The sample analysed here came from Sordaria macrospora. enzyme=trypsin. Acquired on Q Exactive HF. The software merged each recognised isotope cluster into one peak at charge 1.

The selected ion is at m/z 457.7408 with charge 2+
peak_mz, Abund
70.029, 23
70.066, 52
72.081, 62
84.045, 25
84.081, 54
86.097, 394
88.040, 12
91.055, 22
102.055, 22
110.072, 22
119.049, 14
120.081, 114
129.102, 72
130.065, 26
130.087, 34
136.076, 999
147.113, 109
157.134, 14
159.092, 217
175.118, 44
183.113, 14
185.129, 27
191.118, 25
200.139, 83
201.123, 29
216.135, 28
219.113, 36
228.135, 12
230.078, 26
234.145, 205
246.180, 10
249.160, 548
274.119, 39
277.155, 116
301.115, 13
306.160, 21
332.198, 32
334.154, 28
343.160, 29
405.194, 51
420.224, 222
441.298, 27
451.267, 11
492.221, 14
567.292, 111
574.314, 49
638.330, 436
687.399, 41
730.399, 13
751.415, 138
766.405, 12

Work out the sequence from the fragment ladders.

At charge 2+, a precursor m/z of 457.7408 gives a neutral mass of 913.467 Da.

In the y series, reading runs from the C-terminus and begins at water plus a proton (19.018):
y1 147.113: +128.095 = K
y2 234.145: +87.032 = S
y3 420.224: +186.079 = W
y4 567.292: +147.068 = F
y5 638.330: +71.038 = A
y6 751.415: +113.085 = L/I
End of the y ladder to MH+: 163.06 = Y

The matching sequence is YLAFWSK, which has a calculated mass of 913.470 Da. Caveat: nothing in these steps tells L from I.

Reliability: 0.99
Peak identities: immonium K-NH3 = 84.081 | immonium L/I = 86.097 | immonium F = 120.081 | y1-H2O = 129.102 | y1-NH3 = 130.087 | immonium Y = 136.076 | y1 = 147.113 | int(LA-CO) = 157.134 | immonium W = 159.092 | int(LA) = 185.129 | int(AF-CO) = 191.118 | y2-H2O = 216.135 | int(AF) = 219.113 | y2 = 234.145 | a2 = 249.160 | int(WS) = 274.119 | b2 = 277.155 | int(FW-CO) = 306.160 | int(LAF) = 332.198 | int(FW) = 334.154 | int(AFW) = 405.194 | y3 = 420.224 | int(AFWS) = 492.221 | y4 = 567.292 | y5 = 638.330 | y6 = 751.415